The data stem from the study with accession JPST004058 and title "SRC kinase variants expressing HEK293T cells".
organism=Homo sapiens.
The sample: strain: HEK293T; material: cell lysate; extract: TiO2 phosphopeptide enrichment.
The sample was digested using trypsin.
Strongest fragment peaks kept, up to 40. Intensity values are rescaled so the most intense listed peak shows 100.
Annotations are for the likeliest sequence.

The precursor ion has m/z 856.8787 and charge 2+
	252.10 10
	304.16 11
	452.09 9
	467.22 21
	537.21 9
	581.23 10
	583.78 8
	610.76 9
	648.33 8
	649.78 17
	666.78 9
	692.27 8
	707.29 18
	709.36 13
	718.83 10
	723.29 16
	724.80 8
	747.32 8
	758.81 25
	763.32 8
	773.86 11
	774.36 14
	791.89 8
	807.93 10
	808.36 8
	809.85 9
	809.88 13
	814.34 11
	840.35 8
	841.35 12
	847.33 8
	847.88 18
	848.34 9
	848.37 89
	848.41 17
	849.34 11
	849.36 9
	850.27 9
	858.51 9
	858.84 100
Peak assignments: precursor-17(2+) (848.37), y11(2+) (758.81), y3 (467.22), precursor-18(2+) (847.88), y10(2+) (723.29), y5 (709.36), y2 (304.16), y12(2+) (808.36)
Peptide call: PVANHQY[+79.9663]NIEYER (confidence 98%)
Mods: phosphorylation on Y7
Formula: C72H106N21O26P
Calculated monoisotopic mass: 1711.7355 Da
Error: +4.3 ppm
Matched intensity: 32%
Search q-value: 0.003
Measured neutral mass: 1711.743 Da